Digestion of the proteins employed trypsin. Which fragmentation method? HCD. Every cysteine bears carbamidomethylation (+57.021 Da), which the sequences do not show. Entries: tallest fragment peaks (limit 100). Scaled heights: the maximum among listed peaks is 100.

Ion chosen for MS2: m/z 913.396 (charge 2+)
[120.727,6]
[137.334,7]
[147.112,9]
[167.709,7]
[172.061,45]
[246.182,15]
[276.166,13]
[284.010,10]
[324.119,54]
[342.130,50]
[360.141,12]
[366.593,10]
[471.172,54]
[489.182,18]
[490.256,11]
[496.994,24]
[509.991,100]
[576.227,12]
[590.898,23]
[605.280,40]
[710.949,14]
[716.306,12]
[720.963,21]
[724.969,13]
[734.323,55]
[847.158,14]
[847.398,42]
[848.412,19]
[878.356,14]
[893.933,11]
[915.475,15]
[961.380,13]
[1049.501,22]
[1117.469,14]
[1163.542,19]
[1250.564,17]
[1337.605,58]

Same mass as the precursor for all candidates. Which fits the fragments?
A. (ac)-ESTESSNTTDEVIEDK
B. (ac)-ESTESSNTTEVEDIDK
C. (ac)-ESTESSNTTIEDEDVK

Option C: (ac)-ESTESSNTTIEDEDVK. Number of matched b and y ions: 9 for A, 10 for B and 13 for C.

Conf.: confident
Annotated peaks: 1337.605 y(12); 734.323 y(6); 471.172 b(4)-H2O; 342.130 b(3)-H2O; 172.061 b(1); 847.398 y(7); 605.280 y(5); 1049.501 y(9); 1163.542 y(10); 489.182 b(4); 1250.564 y(11); 246.182 y(2); 961.380 b(9)-H2O; 360.141 b(3); 716.306 y(6)-H2O; 490.256 y(4); 147.112 y(1)